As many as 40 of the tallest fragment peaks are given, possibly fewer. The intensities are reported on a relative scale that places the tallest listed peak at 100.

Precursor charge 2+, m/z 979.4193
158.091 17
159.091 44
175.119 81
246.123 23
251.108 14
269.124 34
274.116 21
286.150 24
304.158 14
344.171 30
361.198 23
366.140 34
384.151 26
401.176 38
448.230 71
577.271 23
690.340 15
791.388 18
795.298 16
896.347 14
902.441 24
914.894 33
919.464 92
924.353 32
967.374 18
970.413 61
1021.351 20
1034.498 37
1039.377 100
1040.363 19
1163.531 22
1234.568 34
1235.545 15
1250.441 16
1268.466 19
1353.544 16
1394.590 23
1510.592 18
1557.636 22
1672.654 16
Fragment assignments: y1-NH3+ = 158.091; immonium W = 159.091; y1+ = 175.119; int SW-CO = 246.123; b2-NH3+ = 269.124; int SW = 274.116; b2+ = 286.150; y2-NH3+ = 344.171; y2+ = 361.198; b3-NH3+ = 384.151; b3+ = 401.176; y3+ = 448.230; y4+ = 577.271; b6+ = 795.298; y7-NH3+ = 902.441; y14++ = 914.894; y7+ = 919.464; b7+ = 924.353; precursor-H2O++ = 970.413; b8-H2O+ = 1021.351; y8+ = 1034.498; b8+ = 1039.377; y9+ = 1163.531; y10+ = 1234.568; b10+ = 1268.466; y11+ = 1394.590; b12+ = 1510.592; y12+ = 1557.636
ID: ERDYC[Carbamidomethyl]AEDQTIESWR (confident)
Modified residues: carbamidomethylation on C5
Precursor error: -1.6 ppm
Share of listed intensity explained: 83%
Measured neutral mass: 1956.824 Da
Order taken from the database: Q9-T10

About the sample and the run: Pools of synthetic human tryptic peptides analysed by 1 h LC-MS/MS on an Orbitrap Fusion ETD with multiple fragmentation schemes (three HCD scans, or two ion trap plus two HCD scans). Sample details: run type: standard. Fragment ions were generated by HCD. Origin: chemical peptide synthesis.